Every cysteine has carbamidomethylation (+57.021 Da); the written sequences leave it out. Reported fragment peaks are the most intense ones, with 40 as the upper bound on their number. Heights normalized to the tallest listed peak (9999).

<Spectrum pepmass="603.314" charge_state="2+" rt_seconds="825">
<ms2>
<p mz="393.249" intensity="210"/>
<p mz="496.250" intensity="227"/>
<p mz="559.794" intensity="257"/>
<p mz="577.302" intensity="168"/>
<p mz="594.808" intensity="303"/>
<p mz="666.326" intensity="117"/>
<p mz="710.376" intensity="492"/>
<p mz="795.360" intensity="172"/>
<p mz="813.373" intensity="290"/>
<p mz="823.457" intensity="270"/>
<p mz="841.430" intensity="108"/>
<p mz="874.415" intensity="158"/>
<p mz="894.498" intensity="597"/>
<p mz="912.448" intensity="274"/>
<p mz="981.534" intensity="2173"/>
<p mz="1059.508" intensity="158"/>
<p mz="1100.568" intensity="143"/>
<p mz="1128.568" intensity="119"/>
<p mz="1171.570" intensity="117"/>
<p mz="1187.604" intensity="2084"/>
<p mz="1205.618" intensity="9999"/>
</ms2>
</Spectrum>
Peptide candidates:
  SHSAISTEVFK [almost certain]
Modifications: none; Calculated monoisotopic mass: 1204.6088 Da; Intensity explained: 85%; Bonds covered: 8 of 10; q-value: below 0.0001; Order taken from the database: S6-E8
Peak identities: 1205.618 p, 981.534 y9, 894.498 y8, 710.376 y6, 594.808 p-NH3^2+, 813.373 b8, 912.448 b9, 823.457 y7, 559.794 y10^2+, 496.250 b5, 393.249 y3, 795.360 b8-H2O, 1059.508 b10, 1100.568 y10-H2O, 666.326 b7-H2O

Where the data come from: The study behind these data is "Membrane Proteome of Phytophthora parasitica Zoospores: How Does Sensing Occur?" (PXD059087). The biological material was derived from Phytophthora nicotianae. Experimental condition: material: zoospore flagella membrane fraction; time: zoospore stage; medium: V8 liquid medium, then 2% water agar for 7 days, zoospores released in water; extract: membrane-enriched (Mem-PER), SDS-PAGE gel band in-gel tryptic digest. Digestion of the proteins employed trypsin. Instrument used: timsTOF Pro.